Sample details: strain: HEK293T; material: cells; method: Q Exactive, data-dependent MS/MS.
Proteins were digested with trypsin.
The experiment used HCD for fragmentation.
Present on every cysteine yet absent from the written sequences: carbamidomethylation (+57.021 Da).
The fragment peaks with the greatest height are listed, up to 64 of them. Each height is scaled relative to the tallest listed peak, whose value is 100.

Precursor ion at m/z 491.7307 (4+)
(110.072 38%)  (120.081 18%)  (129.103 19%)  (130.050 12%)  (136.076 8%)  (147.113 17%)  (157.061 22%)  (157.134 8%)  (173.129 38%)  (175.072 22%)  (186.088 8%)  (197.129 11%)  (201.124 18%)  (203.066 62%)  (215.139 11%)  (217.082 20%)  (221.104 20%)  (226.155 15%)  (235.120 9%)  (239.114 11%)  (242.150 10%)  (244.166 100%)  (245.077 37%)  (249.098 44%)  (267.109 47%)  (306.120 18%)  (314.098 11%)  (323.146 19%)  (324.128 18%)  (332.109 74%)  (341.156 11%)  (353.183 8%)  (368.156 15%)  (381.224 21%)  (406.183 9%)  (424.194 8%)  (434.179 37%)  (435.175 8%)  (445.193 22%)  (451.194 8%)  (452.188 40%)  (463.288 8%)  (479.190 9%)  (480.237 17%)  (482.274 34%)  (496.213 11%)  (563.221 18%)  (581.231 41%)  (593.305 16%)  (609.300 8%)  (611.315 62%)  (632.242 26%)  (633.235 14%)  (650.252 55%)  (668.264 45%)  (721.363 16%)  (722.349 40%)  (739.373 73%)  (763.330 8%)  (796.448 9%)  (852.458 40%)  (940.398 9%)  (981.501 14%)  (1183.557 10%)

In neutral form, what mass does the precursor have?
Taking the proton mass 1.00728 off the m/z and then multiplying by 4 gives 1962.894 Da.

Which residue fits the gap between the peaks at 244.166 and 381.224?
Subtraction gives 137.058, which matches the residue mass of histidine (H) (137.059).

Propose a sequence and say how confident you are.
EHGQESLSDELQETHPK
Chance of being right: 99%

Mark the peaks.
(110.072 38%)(H immonium)  (120.081 18%)(?)  (129.103 19%)(y1-H2O+)  (130.050 12%)(?)  (136.076 8%)(?)  (147.113 17%)(y1+)  (157.061 22%)(?)  (157.134 8%)(?)  (173.129 38%)(internal-SL-CO)  (175.072 22%)(internal-SD-CO)  (186.088 8%)(internal-GQ)  (197.129 11%)(?)  (201.124 18%)(internal-SL)  (203.066 62%)(internal-SD)  (215.139 11%)(?)  (217.082 20%)(internal-ES)  (221.104 20%)(?)  (226.155 15%)(y2-H2O+)  (235.120 9%)(internal-HP)  (239.114 11%)(a2+)  (242.150 10%)(internal-LQ)  (244.166 100%)(y2+)  (245.077 37%)(internal-DE)  (249.098 44%)(b2-H2O+)  (267.109 47%)(b2+)  (306.120 18%)(b3-H2O+)  (314.098 11%)(internal-SDE-H2O)  (323.146 19%)(internal-HGQ)  (324.128 18%)(b3+)  (332.109 74%)(internal-SDE)  (341.156 11%)(?)  (353.183 8%)(?)  (368.156 15%)(internal-ETH)  (381.224 21%)(y3+)  (406.183 9%)(?)  (424.194 8%)(a4+)  (434.179 37%)(b4-H2O+)  (435.175 8%)(?)  (445.193 22%)(internal-LSDE)  (451.194 8%)(?)  (452.188 40%)(b4+)  (463.288 8%)(?)  (479.190 9%)(?)  (480.237 17%)(?)  (482.274 34%)(y4+)  (496.213 11%)(internal-QETH)  (563.221 18%)(b5-H2O+)  (581.231 41%)(b5+)  (593.305 16%)(y5-H2O+)  (609.300 8%)(?)  (611.315 62%)(y5+)  (632.242 26%)(?)  (633.235 14%)(?)  (650.252 55%)(b6-H2O+)  (668.264 45%)(b6+)  (721.363 16%)(y6-H2O+)  (722.349 40%)(y6-NH3+)  (739.373 73%)(y6+)  (763.330 8%)(b7-H2O+)  (796.448 9%)(?)  (852.458 40%)(y7+)  (940.398 9%)(?)  (981.501 14%)(y8+)  (1183.557 10%)(y10+)

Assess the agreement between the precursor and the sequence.
theoretical_mz=491.7303; error=+0.9 ppm.

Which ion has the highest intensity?
The peak at m/z 244.166 comes from y2+, that is, the last 2 residues (PK), charge 1+.

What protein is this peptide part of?
Zinc finger protein 691 (ZNF691, Q5VV52), residues 70 to 86.